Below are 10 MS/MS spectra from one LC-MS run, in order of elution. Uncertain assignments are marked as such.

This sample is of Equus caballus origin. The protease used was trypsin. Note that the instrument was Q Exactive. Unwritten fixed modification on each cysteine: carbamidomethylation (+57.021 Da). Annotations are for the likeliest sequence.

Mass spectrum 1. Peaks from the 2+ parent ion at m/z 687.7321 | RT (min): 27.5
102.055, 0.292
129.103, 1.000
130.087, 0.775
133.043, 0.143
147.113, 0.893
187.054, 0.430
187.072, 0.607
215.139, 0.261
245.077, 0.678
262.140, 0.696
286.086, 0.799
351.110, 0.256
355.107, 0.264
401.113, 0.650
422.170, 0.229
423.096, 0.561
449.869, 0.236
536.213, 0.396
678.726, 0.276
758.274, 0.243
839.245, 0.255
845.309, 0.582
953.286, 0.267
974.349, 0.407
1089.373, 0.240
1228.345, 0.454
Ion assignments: no assignments
Interpretation: no reliable match

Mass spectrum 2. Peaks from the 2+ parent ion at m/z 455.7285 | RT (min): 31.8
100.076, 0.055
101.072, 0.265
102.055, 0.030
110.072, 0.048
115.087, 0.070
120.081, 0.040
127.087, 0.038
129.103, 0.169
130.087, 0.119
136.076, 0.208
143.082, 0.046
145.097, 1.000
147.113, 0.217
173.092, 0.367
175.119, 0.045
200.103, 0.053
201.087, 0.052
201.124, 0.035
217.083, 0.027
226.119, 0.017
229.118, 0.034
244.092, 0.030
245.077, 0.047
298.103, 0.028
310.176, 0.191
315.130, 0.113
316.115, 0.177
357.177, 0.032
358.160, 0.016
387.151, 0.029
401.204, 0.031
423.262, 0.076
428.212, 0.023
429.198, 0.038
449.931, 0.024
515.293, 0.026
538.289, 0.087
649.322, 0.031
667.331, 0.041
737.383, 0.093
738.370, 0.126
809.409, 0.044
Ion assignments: no assignments
Interpretation: unknown

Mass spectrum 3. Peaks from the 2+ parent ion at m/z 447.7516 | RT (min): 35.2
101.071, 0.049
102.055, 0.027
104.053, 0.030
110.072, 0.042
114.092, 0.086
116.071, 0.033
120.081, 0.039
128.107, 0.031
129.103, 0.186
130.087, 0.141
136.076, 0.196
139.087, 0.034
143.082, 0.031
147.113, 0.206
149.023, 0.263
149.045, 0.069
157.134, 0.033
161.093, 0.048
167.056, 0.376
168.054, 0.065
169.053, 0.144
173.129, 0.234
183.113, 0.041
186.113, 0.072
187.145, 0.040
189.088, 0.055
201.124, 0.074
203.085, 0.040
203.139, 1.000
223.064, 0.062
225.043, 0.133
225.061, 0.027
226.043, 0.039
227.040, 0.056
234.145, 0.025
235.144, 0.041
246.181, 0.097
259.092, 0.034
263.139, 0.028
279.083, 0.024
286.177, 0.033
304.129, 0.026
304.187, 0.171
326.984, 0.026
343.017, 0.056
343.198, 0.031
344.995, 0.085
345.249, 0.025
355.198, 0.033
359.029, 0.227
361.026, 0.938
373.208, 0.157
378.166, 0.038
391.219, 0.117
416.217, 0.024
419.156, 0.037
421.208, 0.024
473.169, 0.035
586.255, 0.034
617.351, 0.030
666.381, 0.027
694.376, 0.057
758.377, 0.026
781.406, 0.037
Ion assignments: 147.113: y1 | 136.076: imm. Y | 129.103: y1-18 | 130.087: y1-17 | 246.181: y2 | 201.124: a2 | 781.406: y7 | 666.381: y6 | 345.249: y3
Interpretation: LDGTYVVK
Confidence: 90%
Other candidates: none

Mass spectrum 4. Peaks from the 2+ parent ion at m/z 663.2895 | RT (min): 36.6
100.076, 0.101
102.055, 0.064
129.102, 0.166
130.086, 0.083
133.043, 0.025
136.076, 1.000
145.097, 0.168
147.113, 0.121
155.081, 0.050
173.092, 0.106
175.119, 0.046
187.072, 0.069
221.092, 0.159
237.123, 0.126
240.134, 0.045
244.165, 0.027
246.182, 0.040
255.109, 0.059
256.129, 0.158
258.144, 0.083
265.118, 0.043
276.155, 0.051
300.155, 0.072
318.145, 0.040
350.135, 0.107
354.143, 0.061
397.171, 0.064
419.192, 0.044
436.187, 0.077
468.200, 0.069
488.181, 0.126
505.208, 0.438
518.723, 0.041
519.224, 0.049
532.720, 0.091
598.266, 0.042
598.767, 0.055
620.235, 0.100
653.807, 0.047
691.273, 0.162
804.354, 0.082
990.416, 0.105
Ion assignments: no assignments
Interpretation: unknown

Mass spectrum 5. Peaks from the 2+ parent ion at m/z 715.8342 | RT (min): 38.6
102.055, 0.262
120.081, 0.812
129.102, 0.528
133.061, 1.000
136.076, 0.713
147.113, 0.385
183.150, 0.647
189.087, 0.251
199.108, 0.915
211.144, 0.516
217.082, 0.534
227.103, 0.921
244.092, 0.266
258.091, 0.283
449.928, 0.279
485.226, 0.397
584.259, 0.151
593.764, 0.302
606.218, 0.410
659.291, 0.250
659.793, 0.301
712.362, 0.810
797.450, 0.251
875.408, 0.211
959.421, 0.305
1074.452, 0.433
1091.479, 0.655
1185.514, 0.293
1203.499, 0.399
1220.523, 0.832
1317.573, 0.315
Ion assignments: no assignments
Interpretation: no peptide assigned

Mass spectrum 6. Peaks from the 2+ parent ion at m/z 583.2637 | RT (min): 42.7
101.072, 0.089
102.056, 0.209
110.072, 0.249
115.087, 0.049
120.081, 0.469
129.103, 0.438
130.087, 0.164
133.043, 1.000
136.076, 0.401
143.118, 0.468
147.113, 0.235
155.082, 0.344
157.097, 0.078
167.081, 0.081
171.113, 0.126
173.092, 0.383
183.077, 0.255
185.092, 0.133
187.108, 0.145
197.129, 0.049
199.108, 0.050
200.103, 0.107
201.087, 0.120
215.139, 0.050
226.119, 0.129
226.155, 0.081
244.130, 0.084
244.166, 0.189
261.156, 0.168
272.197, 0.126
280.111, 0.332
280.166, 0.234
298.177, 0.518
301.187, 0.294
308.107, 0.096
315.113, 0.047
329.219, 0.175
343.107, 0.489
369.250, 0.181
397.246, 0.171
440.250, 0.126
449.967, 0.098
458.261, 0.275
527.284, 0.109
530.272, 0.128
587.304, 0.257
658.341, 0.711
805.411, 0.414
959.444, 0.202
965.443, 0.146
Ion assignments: no assignments
Interpretation: none found

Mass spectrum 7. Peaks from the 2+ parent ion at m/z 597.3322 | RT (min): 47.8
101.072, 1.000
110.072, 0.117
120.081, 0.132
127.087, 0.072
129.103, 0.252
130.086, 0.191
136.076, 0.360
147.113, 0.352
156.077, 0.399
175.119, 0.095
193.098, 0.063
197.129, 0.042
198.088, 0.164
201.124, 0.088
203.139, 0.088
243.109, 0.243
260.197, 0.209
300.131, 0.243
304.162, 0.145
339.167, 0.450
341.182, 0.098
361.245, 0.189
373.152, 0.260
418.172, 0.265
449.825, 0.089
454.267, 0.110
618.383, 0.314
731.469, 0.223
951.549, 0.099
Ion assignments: no assignments
Interpretation: unidentified

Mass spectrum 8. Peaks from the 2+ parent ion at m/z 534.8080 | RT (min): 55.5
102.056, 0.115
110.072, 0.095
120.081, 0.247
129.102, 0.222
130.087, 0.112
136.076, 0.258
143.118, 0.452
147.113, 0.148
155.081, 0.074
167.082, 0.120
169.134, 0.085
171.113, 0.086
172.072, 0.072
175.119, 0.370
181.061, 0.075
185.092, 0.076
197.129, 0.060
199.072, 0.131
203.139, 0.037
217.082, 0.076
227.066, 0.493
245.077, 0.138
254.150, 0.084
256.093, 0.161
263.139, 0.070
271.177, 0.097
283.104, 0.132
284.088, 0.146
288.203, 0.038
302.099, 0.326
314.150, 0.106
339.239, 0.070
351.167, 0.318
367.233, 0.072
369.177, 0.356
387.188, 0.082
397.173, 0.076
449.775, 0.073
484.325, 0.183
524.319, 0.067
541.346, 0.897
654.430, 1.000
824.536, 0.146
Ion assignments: 654.430: y6 | 541.346: y5 | 227.066: b2-18 | 143.118: internal GI-28 | 175.119: y1 | 302.099: b3 | 484.325: y4 | 284.088: b3-18 | 824.536: y8 | 245.077: b2 | 102.056: a1 | 271.177: y5^2 | 171.113: internal GI | 169.134: internal PV-28 | 254.150: internal GPV | 397.173: b4-18 | 217.082: a2 | 155.081: internal GP | 367.233: internal LGPV | 524.319: y5-17 | 197.129: internal PV | 288.203: y2
Interpretation: EDGILGPVIR
Confidence: 99%
Other candidates: none

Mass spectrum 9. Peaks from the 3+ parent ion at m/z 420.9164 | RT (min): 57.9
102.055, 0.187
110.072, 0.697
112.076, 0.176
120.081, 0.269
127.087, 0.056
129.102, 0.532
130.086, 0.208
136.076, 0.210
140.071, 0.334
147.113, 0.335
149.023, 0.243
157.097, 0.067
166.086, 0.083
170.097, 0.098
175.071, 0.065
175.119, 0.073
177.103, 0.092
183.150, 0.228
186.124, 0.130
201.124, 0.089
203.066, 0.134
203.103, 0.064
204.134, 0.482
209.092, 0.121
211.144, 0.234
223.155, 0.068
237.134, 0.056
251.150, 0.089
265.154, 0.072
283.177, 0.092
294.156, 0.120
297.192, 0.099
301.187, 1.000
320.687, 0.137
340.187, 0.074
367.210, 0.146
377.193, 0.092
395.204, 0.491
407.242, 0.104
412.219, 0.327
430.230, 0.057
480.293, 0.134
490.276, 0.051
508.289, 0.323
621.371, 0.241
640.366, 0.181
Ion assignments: 301.187: y3 | 110.072: imm. H | 129.102: y1-18 | 395.204: b4 | 204.134: y2 | 147.113: y1 | 412.219: y4-18 | 508.289: b5 | 621.371: b6 | 211.144: internal LP | 183.150: internal LP-28 | 130.086: y1-17 | 102.055: imm. E | 640.366: y6 | 367.210: a4 | 320.687: y6^2 | 480.293: a5 | 186.124: y2-18 | 294.156: internal GVH | 407.242: internal GVHI | 377.193: b4-18 | 283.177: y3-18 | 251.150: internal HI | 340.187: internal PLE | 223.155: internal HI-28 | 157.097: internal GV | 430.230: y4 | 237.134: internal VH | 490.276: b5-18
Interpretation: TGVHILPLEPGK
Confidence: 99%
Other candidates: none

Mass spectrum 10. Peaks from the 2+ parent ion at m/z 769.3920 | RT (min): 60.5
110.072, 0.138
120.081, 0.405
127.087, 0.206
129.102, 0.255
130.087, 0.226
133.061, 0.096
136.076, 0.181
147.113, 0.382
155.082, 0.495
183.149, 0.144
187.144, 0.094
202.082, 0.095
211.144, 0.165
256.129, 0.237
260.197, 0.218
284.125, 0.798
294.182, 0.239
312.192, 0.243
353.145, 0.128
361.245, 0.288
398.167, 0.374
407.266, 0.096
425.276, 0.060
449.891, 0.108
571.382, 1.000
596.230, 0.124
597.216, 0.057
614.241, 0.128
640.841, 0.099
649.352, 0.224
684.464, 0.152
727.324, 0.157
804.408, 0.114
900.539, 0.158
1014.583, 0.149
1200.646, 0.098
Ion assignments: 571.382: y5 | 284.125: internal EPG | 147.113: y1 | 398.167: internal PGEN | 361.245: y3 | 129.102: y1-18 | 312.192: internal PLT | 294.182: internal PLT-18 | 130.087: y1-17 | 649.352: y12^2 | 260.197: y2 | 900.539: y8 | 684.464: y6 | 1014.583: y9 | 614.241: internal PGENSE | 640.841: y12-17^2 | 1200.646: y11 | 425.276: internal IPLT
Interpretation: [-17.0265]-QEPGENSEIPLTLK
Confidence: 99%
Other candidates: none